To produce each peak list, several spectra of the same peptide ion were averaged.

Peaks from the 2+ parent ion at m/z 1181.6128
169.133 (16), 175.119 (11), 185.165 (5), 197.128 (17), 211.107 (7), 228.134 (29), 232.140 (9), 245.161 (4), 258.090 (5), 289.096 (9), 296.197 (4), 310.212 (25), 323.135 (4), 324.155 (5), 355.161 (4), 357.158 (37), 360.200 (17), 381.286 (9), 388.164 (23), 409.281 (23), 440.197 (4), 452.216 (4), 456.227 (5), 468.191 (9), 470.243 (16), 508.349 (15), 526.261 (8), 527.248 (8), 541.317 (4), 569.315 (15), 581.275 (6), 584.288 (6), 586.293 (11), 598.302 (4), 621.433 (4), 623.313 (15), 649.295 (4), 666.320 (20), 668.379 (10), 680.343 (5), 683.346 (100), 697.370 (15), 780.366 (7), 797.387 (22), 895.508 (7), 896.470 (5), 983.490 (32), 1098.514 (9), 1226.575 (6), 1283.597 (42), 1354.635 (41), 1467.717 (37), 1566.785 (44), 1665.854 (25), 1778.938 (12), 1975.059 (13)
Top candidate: VQC[+57.0215]PVLVVIAGQDSVNPPEQGR
Confidence in the match: 0.99
Lower-ranked matches: none
PTMs: carbamidomethylation on C3 | Molecular formula: C101H168N30O33S | Matched intensity: 87%
Fragment assignments: y1 +R = 175.12, y2 +G = 232.14, y3 +Q = 360.20, y5 +PE = 586.29, y6 +P = 683.35, y7 +N = 797.39, y9 +SV = 983.49, y10 +D = 1098.51, y11 +Q = 1226.58, y12 +G = 1283.60, y13 +A = 1354.64, y14 +I = 1467.72, y15 +V = 1566.79, y16 +V = 1665.85, y17 +L = 1778.94, y19 +PV = 1975.06, b2 +VQ = 228.13, b3 +C[+57.0215] = 388.16, b5 +PV = 584.29, b6 +L = 697.37, b8 +VV = 895.51, y6-NH3 = 666.32, y7-NH3 = 780.37, b2-NH3 = 211.11, b4-NH3 = 468.19, b6-NH3 = 680.34, int(PV-CO) = 169.13, int(PV) = 197.13, int(C[+57.0215]P) = 258.09, int(QC[+57.0215]) = 289.10, int(PVL) = 310.21, int(PPE) = 324.16, int(PEQ) = 355.16, int(C[+57.0215]PV) = 357.16, int(PVLV) = 409.28, int(PPEQ) = 452.22, int(C[+57.0215]PVL) = 470.24, int(PVLVV) = 508.35, int(PVLVVI) = 621.43

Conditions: Species: Escherichia coli. Method used for fragmentation: HCD.